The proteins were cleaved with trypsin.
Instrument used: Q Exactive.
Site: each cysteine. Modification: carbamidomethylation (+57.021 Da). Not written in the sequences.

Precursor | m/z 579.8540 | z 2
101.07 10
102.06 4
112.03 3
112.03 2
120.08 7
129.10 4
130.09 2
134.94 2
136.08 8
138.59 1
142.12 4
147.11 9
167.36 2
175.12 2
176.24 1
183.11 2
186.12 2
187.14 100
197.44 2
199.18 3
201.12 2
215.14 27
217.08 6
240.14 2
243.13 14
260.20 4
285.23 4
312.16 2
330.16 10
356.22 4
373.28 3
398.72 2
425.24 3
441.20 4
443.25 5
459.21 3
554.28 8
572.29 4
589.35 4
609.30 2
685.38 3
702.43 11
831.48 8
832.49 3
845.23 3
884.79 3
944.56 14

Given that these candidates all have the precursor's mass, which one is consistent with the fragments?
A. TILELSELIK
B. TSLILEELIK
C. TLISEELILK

A, which is TILELSELIK. Matched b and y ions: 8 for A, 3 for B and 6 for C.

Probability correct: 0.99
Fragment ions:
102.06 → immonium E
129.10 → y1-H2O
130.09 → y1-NH3
147.11 → y1
183.11 → LS-H2O internal
187.14 → a2
201.12 → LS internal
215.14 → b2
217.08 → SE internal
243.13 → LE internal
260.20 → y2
312.16 → ELS-H2O internal
330.16 → ELS internal
356.22 → ILE internal
373.28 → y3
443.25 → LELS internal
459.21 → ELSE internal
589.35 → y5
702.43 → y6
831.48 → y7
944.56 → y8